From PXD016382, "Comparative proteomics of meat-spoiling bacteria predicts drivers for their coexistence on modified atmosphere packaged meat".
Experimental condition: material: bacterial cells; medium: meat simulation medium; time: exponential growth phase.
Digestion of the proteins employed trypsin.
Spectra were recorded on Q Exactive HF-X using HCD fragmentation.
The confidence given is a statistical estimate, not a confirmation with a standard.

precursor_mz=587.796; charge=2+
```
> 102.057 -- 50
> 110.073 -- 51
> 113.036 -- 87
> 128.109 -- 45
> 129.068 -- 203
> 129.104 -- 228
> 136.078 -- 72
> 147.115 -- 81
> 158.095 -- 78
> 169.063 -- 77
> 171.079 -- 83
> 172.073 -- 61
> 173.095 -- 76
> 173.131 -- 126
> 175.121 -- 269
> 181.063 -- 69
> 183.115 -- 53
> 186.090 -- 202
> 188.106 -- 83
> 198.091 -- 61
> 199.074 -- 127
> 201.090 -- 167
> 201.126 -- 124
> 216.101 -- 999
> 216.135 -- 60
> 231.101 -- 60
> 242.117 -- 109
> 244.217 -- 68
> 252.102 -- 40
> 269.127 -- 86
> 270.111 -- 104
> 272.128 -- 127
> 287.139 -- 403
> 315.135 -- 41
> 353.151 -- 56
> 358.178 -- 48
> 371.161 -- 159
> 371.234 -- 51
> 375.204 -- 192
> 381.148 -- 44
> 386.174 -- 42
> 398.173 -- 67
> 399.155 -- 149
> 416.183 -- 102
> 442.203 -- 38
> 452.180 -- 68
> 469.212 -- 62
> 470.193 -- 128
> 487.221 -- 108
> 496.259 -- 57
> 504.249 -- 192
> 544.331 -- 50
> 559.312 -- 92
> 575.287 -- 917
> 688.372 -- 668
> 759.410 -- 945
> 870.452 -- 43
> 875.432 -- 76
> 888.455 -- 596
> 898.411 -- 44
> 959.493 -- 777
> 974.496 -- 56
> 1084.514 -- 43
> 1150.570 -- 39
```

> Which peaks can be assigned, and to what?
175.121 is y1 +R | 375.204 is y3 +AE | 504.249 is y4 +E | 575.287 is y5 +A | 688.372 is y6 +I | 759.410 is y7 +A | 888.455 is y8 +E | 959.493 is y9 +A | 216.101 is b2 +TN | 287.139 is b3 +A | 416.183 is b4 +E | 487.221 is b5 +A | 158.095 is y1-NH3 | 358.178 is y3-NH3 | 870.452 is y8-H2O | 198.091 is b2-H2O | 199.074 is b2-NH3 | 269.127 is b3-H2O | 270.111 is b3-NH3 | 398.173 is b4-H2O | 399.155 is b4-NH3 | 469.212 is b5-H2O | 470.193 is b5-NH3 | 188.106 is a2 | 173.095 is AE-CO internal | 186.090 is NA internal | 201.090 is AE internal | 272.128 is AEA internal | 315.135 is NAE internal | 386.174 is NAEA internal | 102.057 is Imm-E

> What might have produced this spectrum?
1) TNAEAIAEAER (high, 99%)

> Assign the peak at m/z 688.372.
Ion y6 is the peak at m/z 688.372: the last 6 residues (IAEAER), charge 1+.

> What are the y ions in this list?
y1, y3, y4, y5, y6, y7, y8 and y9.

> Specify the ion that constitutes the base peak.
At m/z 216.101: b2, corresponding to the first 2 residues (TN), charge 1+.

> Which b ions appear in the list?
b2, b3, b4 and b5.